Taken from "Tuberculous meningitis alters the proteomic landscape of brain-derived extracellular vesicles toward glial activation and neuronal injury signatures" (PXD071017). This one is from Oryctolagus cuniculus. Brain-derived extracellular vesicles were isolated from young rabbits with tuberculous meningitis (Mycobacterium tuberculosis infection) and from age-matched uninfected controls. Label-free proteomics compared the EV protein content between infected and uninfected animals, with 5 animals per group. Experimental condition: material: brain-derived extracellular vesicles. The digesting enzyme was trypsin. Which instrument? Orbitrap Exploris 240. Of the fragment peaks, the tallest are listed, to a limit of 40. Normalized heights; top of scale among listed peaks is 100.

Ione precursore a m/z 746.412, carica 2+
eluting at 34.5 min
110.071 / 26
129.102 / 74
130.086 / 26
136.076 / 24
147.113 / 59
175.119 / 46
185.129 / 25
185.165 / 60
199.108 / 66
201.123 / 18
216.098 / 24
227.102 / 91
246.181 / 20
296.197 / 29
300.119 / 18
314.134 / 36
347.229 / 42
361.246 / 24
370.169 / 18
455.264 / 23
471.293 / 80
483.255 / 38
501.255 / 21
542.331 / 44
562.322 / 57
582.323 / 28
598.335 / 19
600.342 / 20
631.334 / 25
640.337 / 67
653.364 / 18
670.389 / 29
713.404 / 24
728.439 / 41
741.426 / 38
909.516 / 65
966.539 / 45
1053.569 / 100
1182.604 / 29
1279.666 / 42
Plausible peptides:
1. VIPESGPAAQAPAGVK (prob. 0.99)
Modifications: none
Chemical formula: C66H110N18O21
Monoisotopic mass: 1490.8093 Da
Organism: Oryctolagus cuniculus
Observed mass: 1490.809 Da
Order not shown by the fragments: V1-I2, P7-A8, P12-G14
Annotation: y1-H2O 129.102, y1-NH3 130.086, y1 147.113, a2 185.165, int. PE-CO 199.108, int. PE 227.102, y2 246.181, int. PES 314.134, y10++ 455.264, y5 471.293, y6 542.331, y14-H2O++ 631.334, y14++ 640.337, y7-NH3 653.364, y7 670.389, y8 741.426, y10 909.516, y11 966.539, y12 1053.569, y13 1182.604, y14 1279.666